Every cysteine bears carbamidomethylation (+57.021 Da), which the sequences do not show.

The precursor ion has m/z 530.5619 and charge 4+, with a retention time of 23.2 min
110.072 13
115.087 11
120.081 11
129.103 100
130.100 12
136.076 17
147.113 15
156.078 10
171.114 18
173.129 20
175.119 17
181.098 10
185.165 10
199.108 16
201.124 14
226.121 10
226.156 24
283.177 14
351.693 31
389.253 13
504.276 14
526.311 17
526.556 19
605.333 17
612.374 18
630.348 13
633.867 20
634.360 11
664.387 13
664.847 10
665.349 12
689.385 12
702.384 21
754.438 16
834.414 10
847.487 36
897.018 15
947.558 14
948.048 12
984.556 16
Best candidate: KPTVSVIQGPKPGKPTDLTR (0.99)
PTMs: none | Calculated monoisotopic mass: 2118.2161 Da | Backbone bonds with an ion: 12 of 19 | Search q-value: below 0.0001 | Order taken from the database: S5-V6, I7-Q8, G9-K11, P12-K14, L18-T19
Peak annotations:
847.49 → y16^2+
351.69 → y6^2+
226.16 → b2
702.38 → y6
173.13 → internal-TV-CO
633.87 → y12^2+
171.11 → internal-PT-CO
612.37 → b6
175.12 → y1
605.33 → y5
526.31 → p-NH3^4+
199.11 → internal-PT
984.56 → y9
754.44 → y14^2+
897.02 → y17^2+
283.18 → internal-GPK
201.12 → internal-TV
504.28 → y4
947.56 → y18^2+
664.39 → y19^3+
389.25 → y3
689.39 → y13-NH3^2+
181.10 → internal-PT-H2O

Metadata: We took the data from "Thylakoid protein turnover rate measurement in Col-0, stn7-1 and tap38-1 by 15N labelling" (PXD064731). The biological source of the sample is Arabidopsis thaliana. Recorded for this sample: strain: Col-0; genotype: wild type; treatment: 15N metabolic labelling. The peptides result from digestion with trypsin. Acquired on Orbitrap Exploris 240 with HCD.